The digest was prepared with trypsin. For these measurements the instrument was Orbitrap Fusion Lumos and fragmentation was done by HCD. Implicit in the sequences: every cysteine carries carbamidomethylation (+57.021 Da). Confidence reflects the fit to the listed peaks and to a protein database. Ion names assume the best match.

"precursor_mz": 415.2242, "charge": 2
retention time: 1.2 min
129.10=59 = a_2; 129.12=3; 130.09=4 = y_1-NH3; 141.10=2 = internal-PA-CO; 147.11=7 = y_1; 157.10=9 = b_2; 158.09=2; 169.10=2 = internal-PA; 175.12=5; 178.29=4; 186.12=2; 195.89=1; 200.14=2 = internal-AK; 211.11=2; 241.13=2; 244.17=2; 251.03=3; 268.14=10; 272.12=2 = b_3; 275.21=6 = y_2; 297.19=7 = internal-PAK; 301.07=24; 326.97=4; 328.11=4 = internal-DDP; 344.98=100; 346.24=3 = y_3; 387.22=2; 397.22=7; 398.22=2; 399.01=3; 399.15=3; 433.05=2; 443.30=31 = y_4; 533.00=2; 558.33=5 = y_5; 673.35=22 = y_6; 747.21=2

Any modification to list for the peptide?
No, none to report.

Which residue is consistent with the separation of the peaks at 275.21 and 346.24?
Difference 71.03, in line with alanine (A) (residue mass 71.04).

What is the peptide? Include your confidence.
GVDDPAKK (0.99)

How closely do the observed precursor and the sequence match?
Using the theoretical m/z of 415.2243, one obtains an error of -0.3 ppm.

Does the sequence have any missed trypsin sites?
Yes; the enzyme missed 1, after K7.

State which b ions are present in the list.
b2 and b3.

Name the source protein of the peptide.
Carboxylesterase 1C (Ces1c, P23953), residues 393 to 400.